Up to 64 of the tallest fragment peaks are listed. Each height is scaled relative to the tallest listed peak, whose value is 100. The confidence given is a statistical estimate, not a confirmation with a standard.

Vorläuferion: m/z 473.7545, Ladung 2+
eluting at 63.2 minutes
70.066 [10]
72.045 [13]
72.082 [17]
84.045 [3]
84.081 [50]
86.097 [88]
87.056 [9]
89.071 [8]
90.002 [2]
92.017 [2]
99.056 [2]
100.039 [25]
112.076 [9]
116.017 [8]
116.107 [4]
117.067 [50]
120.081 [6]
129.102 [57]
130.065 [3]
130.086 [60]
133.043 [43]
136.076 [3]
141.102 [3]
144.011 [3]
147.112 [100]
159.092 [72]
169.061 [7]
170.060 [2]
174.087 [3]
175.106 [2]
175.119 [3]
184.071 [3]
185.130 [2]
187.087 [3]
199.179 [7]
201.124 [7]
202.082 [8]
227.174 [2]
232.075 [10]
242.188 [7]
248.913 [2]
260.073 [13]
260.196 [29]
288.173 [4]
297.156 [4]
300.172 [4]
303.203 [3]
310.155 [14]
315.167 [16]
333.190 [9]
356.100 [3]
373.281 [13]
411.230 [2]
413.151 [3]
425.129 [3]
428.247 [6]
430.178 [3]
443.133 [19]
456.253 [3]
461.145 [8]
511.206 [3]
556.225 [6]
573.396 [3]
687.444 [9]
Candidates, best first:
- (+27.99)-AC(+57.02)NSLLLK	90%
Molecular formula: C40H71N11O13S
Intensity explained: 69%
Cleavages seen: 7 of 7
Protein's organism: Trypanosoma brucei
What each peak is: 72.045 a1, 84.081 imm(K-17), 86.097 imm(L/I), 87.056 imm(N), 100.039 b1, 129.102 y1-18, 130.086 y1-17, 133.043 imm(C(cam)), 147.112 y1, 174.087 internal NS-28, 184.071 internal NS-18, 199.179 internal LL-28, 201.124 internal SL, 202.082 internal NS, 227.174 internal LL, 232.075 a2, 242.188 y2-18, 260.073 b2, 260.196 y2, 297.156 internal NSL-18, 315.167 internal NSL, 356.100 b3-18, 373.281 y3, 428.247 internal NSLL, 443.133 b4-18, 461.145 b4, 556.225 b5-18, 573.396 y5, 687.444 y6

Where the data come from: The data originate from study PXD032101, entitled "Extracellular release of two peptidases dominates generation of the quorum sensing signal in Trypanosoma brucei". Organism of origin: Trypanosoma brucei. Parasites incubated 2 h in serum-free Creek's Minimal Medium; supernatant acetone-precipitated, short SDS-PAGE, in-gel trypsin digestion; nano-HPLC (Acclaim PepMap 50 cm) on Q Exactive, 90 min gradient, MASCOT search. Recorded for this sample: material: culture supernatant (released proteins); medium: Creek's Minimal Medium without serum; time: stumpy form; extract: acetone-precipitated protein, in-gel trypsin digest. The protease used was trypsin. The instrument was Q Exactive.